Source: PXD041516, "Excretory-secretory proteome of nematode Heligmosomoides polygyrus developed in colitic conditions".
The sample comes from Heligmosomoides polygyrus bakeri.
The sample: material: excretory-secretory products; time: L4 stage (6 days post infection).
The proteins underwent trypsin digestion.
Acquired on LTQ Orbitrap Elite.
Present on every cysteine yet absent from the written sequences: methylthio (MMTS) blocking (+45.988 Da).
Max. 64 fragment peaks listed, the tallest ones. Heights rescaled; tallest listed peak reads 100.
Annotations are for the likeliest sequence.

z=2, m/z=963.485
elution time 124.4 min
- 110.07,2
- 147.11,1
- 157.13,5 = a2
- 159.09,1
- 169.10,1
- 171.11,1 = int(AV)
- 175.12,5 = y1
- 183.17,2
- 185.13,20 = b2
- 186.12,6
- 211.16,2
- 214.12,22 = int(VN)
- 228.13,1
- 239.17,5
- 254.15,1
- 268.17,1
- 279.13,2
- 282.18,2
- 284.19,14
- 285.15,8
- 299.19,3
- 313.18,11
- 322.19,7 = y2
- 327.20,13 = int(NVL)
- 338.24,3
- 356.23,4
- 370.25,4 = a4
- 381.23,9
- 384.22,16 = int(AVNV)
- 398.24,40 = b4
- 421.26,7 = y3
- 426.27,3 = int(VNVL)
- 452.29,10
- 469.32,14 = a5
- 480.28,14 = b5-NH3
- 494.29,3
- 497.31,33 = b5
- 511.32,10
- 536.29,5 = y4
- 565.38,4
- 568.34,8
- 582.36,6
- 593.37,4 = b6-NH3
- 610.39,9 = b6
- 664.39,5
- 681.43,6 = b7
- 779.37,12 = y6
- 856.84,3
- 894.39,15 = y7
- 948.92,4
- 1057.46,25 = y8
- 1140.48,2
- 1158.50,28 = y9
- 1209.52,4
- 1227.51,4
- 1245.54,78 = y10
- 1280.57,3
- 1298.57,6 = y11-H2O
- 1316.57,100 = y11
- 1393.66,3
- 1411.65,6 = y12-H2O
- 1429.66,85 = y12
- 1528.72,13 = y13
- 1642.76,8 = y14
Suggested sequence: LAVNVLASTYDNEDVFR
Probability correct: 99%
Modified residues: none; Molecular formula: C85H132N22O29; Intensity explained: 80%; Bond coverage: 14 of 16; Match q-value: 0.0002; Source protein: GLOBIN domain-containing protein (HPBE_LOCUS7986, A0A183FL83); Location: 63-79; Organism: Heligmosomoides polygyrus; Cleavage: one end was not made by the enzyme